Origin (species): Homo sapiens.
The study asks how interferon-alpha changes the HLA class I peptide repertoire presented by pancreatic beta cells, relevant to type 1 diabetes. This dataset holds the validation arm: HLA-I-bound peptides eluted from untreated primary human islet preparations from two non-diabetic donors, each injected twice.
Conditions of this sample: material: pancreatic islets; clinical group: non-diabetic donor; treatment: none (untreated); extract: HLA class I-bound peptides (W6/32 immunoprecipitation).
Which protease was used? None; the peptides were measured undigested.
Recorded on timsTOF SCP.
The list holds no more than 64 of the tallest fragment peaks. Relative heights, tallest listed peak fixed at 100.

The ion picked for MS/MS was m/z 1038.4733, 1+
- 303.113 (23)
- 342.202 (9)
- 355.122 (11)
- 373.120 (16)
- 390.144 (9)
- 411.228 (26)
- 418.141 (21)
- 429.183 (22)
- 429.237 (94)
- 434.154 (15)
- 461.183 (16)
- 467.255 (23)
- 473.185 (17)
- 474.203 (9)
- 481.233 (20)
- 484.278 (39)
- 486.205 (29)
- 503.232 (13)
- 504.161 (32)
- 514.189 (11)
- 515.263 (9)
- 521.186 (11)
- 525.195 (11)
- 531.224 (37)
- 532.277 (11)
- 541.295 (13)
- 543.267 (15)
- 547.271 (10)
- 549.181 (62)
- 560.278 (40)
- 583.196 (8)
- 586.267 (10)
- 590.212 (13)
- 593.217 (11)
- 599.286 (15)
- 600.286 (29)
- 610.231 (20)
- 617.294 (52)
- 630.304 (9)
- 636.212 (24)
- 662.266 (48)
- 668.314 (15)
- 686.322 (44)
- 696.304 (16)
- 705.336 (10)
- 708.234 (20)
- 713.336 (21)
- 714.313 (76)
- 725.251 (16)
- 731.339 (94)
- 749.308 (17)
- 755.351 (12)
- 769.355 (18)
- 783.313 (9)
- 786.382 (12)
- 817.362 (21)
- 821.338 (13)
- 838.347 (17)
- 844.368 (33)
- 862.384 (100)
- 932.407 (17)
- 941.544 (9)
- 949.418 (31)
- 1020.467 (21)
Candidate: SLLDMGNMSA (prob. 0.99)
PTMs: none; Precursor error: +13.3 ppm; Matched intensity: 48%; Bonds covered: 7 of 9; Source protein: Exocyst complex component 1 (EXOC1, Q9NV70); Position in protein: 491-500; Order not fixed by the main ion series: S1-L2, L3-D4
Annotated peaks:
* 303.113 = int(MGN)
* 342.202 = int(LLD)
* 390.144 = int(GNMS)
* 418.141 = int(DMGN)
* 429.237 = b4
* 434.154 = int(MGNM)
* 461.183 = y5-18
* 532.277 = a5
* 560.278 = b5
* 593.217 = y6-17
* 599.286 = b6-18
* 610.231 = y6
* 617.294 = b6
* 708.234 = y7-17
* 713.336 = b7-18
* 714.313 = b7-17
* 731.339 = b7
* 838.347 = y8
* 844.368 = b8-18
* 862.384 = b8
* 949.418 = b9
* 1020.467 = prec-18